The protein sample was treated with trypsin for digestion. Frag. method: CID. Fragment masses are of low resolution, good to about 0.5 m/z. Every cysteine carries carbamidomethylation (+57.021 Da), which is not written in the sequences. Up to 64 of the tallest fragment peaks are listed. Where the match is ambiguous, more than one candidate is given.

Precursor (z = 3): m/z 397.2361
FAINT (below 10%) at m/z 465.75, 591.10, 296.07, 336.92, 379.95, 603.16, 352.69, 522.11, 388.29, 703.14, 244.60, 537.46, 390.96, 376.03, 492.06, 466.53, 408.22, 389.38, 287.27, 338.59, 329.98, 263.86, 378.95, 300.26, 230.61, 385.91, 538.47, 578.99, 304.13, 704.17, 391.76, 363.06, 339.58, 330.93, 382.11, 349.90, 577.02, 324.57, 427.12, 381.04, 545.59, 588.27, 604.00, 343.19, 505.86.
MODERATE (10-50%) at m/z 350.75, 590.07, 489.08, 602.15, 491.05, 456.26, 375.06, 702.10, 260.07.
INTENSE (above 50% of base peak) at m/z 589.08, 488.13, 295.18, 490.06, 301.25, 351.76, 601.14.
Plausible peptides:
  RFALLVDDLK | confident, 99%
Calculated mass: 1188.6867 Da
Mass error: -0.2 ppm
Neutral mass: 1188.686 Da
Stretches of unproven order: R1-L4
Annotated peaks: 244.60: b4(2+), 260.07: y2, 295.18: y5(2+), 301.25: b5(2+), 350.75: b6(2+), 351.76: y6(2+), 375.06: y3 or b3, 465.75: b8(2+), 488.13: b4, 489.08: b4 iso1, 490.06: y4, 491.05: y4 iso1, 522.11: b9(2+), 589.08: y5, 590.07: y5 iso1, 601.14: b5, 602.15: b5 iso1, 702.10: y6, 703.14: y6 iso1